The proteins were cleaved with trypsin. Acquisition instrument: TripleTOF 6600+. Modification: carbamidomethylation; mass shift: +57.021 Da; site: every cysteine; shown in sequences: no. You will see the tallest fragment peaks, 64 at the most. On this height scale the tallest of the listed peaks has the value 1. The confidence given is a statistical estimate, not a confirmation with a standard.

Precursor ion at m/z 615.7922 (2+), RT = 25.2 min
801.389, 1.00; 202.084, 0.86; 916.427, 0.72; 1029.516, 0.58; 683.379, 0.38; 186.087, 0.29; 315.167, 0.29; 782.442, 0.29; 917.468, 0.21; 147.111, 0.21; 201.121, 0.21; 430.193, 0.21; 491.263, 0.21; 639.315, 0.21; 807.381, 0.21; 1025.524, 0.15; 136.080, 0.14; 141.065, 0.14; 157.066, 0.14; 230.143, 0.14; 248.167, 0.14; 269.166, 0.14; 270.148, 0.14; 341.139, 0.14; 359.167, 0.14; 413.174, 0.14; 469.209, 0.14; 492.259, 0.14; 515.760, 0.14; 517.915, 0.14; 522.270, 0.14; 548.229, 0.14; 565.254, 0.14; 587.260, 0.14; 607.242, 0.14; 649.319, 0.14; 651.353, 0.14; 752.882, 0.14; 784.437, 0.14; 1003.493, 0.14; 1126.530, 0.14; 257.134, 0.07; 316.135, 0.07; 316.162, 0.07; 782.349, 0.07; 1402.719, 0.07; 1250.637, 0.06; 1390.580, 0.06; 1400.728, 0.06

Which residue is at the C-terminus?
That is lysine (K).

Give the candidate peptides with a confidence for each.
SNIDYFGWTK (99%)

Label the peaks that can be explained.
147.111 y1+
202.084 b2+
315.167 b3+
413.174 b4-NH3+
430.193 b4+
491.263 y4+
801.389 y6+
916.427 y7+
1029.516 y8+
1126.530 y9-NH3+

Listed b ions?
b2, b3 and b4.

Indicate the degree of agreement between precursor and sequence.
Since the calculated m/z is 615.7931, the error works out to -1.5 ppm.

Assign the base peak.
At m/z 801.389 the ion is y6+, which denotes the last 6 residues (YFGWTK), charge 1+.

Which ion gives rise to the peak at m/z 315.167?
The signal at m/z 315.167 corresponds to b3+, namely the first 3 residues (SNI), charge 1+.